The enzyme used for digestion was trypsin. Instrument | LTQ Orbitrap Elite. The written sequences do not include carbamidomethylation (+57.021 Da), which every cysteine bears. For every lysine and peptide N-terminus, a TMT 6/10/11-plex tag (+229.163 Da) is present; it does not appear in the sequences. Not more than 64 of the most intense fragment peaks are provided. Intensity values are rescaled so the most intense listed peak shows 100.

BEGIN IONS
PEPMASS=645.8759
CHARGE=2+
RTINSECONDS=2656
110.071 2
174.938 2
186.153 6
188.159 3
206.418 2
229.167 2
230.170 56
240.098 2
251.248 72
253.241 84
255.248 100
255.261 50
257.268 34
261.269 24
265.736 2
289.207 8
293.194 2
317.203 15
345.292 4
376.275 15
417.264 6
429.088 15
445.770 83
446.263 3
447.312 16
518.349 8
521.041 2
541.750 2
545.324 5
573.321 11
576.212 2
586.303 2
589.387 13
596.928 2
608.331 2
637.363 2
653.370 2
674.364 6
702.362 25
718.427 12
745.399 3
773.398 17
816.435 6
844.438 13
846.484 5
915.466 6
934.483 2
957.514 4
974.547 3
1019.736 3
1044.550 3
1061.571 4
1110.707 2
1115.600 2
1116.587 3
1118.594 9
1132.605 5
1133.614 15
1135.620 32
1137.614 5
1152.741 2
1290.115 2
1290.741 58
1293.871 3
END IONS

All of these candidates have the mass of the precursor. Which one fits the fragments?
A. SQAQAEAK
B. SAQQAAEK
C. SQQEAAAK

Candidate C, SQQEAAAK. Matched b and y ions stand at 7 for A, 4 for B and 13 for C.

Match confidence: 99%
Peak labels: 230.170 tag ion | 289.207 a1 | 317.203 b1 | 376.275 y1 | 417.264 a2 | 447.312 y2 | 518.349 y3 | 545.324 a3 | 573.321 b3 | 589.387 y4 | 637.363 prec-NH3^2 | 674.364 a4 | 702.362 b4 | 718.427 y5 | 745.399 a5 | 773.398 b5 | 816.435 a6 | 844.438 b6 | 846.484 y6 | 915.466 b7 | 957.514 y7-NH3 | 974.547 y7 | 1290.741 prec